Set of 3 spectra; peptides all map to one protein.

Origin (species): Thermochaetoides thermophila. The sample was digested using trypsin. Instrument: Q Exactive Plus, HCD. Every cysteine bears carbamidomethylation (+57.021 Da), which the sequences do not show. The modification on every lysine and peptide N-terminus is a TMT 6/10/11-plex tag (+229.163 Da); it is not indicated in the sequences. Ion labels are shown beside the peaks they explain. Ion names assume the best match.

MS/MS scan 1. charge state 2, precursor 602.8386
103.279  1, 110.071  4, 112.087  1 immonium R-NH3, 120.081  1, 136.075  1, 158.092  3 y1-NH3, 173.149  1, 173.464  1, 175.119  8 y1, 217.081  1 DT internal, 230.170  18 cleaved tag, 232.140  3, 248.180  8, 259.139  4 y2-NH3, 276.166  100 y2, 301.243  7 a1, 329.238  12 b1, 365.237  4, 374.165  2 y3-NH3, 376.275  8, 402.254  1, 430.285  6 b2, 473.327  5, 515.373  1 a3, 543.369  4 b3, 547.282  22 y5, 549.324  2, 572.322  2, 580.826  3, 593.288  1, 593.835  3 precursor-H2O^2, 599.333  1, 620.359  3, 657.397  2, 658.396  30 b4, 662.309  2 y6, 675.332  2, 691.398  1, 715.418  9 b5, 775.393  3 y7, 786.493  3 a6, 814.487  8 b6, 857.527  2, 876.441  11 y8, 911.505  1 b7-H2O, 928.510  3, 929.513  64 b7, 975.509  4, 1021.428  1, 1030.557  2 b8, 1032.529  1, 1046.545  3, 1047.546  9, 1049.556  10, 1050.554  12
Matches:
1. VTLDGVDTR: 99%

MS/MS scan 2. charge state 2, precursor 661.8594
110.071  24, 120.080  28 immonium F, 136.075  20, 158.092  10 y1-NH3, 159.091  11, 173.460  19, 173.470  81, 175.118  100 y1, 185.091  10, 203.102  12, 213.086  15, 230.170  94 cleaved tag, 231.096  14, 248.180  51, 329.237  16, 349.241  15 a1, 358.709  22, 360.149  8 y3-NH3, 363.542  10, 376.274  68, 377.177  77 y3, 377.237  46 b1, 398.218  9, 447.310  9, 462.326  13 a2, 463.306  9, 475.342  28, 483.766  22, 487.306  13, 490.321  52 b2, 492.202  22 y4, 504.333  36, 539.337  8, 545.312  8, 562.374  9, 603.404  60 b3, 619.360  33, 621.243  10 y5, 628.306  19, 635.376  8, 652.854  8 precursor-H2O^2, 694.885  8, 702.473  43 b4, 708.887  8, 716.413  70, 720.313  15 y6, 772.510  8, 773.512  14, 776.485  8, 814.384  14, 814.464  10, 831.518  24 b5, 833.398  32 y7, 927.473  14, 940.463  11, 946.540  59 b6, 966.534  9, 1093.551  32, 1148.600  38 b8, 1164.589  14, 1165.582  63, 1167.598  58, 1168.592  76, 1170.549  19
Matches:
1. FILVEDSDR: 99%

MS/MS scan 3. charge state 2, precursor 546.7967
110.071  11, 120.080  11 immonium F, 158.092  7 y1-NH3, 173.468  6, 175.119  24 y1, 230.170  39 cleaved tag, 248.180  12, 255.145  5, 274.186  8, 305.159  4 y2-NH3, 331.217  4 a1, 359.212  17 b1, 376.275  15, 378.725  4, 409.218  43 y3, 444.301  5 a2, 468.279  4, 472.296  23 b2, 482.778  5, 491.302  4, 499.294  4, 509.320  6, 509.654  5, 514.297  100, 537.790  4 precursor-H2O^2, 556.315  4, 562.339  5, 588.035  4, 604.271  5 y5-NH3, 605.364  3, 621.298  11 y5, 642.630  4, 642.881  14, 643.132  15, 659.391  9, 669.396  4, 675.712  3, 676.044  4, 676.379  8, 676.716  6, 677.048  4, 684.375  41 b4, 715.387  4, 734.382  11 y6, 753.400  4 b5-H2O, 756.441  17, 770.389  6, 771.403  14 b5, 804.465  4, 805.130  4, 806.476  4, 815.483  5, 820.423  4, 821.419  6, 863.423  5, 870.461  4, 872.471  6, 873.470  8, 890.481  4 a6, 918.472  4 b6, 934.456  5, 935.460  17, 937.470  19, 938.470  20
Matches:
1. EIPDSFR: 95%

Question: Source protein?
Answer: DUF8032 domain-containing protein (CTHT_0013980, G0S1L0, Chaetomium thermophilum).

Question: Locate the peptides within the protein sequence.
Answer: FILVEDSDR (565-573), VTLDGVDTR (581-589), EIPDSFR (590-596).

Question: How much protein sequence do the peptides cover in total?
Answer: That is 25 of 756 residues, so 3%.